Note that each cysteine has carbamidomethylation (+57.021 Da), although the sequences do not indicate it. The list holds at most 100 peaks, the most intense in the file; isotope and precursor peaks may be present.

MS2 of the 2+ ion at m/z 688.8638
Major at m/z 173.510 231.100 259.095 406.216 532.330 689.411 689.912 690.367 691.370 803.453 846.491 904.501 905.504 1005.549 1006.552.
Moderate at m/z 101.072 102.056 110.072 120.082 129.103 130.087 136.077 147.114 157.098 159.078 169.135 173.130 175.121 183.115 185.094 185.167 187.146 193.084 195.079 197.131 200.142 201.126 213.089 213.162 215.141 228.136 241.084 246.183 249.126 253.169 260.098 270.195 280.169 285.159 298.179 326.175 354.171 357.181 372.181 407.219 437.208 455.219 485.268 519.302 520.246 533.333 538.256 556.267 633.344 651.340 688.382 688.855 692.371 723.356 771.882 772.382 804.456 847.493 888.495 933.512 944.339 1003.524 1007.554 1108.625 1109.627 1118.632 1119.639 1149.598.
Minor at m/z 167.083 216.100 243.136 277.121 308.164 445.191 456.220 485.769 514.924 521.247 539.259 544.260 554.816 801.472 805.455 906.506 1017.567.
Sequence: EELTTLGNICVK, probability 0.99
Elemental formula: C58H101N15O21S
Monoisotopic mass: 1375.7017 Da
Intensity explained: 39%
Bond coverage: 9 of 11
From protein: Probable kynurenine--oxoglutarate transaminase BNA3 (BNA3, P47039)
Measured neutral mass: 1375.713 Da
Fragment ions:
259.095 b2
904.501 y8
1005.549 y9
803.453 y7
231.100 a2
406.216 y3
1006.552 y9 M+1
905.504 y8 M+1
241.084 b2-H2O
804.456 y7 M+1
147.114 y1
372.181 b3
455.219 b4-H2O
1118.632 y10
354.171 b3-H2O
129.103 y1-H2O
519.302 y4
1119.639 y10 M+1
633.344 y5
130.087 y1-NH3
102.056 a1
556.267 b5-H2O
1007.554 y9 M+2
285.159 int. LGN
407.219 y3 M+1
260.098 b2 M+1
246.183 y2
906.506 y8 M+2
805.455 y7 M+2
456.220 b4-H2O M+1
445.191 int. GNIC

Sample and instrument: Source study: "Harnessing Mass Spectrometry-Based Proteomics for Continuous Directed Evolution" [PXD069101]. Sample origin: Saccharomyces cerevisiae. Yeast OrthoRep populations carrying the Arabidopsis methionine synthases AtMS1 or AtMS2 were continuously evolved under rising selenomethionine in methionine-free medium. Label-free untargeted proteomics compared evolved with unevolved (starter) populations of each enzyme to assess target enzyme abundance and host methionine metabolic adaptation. Experimental condition: method: nano C18 LC, Orbitrap Fusion DDA, label-free. The digestion used trypsin. Fragmentation was carried out by HCD.